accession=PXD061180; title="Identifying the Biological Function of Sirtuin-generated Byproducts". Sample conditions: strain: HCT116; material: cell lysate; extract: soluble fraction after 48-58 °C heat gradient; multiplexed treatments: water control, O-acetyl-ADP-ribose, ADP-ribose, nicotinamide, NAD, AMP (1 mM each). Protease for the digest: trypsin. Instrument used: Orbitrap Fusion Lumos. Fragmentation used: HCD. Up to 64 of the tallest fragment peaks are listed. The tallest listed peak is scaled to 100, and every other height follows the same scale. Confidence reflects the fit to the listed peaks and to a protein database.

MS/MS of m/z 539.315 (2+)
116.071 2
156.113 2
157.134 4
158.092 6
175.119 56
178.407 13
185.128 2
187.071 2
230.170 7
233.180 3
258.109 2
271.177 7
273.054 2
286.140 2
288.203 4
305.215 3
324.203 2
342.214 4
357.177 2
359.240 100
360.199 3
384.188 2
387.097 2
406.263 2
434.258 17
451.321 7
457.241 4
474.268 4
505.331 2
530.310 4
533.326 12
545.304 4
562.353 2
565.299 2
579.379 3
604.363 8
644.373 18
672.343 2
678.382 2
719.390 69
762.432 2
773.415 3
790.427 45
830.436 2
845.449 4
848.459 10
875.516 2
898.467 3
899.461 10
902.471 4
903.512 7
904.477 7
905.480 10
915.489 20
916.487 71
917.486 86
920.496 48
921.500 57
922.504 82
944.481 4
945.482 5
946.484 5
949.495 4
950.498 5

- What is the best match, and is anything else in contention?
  {"(+304.21)-EVADAIR": "99%"}

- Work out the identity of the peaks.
  157.13 is internal AI-CO; 158.09 is y1-NH3; 175.12 is y1; 185.13 is internal AI; 187.07 is internal AD; 258.11 is internal ADA; 271.18 is y2-NH3; 286.14 is internal VAD; 288.20 is y2; 305.22 is cleaved tag; 342.21 is y3-NH3; 357.18 is internal VADA; 359.24 is y3; 406.26 is a1; 434.26 is b1; 457.24 is y4-NH3; 474.27 is y4; 505.33 is a2; 530.31 is precursor-H2O(2+); 533.33 is b2; 545.30 is y5; 604.36 is b3; 644.37 is y6; 719.39 is b4; 762.43 is a5; 790.43 is b5; 875.52 is a6; 903.51 is b6

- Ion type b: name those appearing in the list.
  b1, b2, b3, b4, b5 and b6.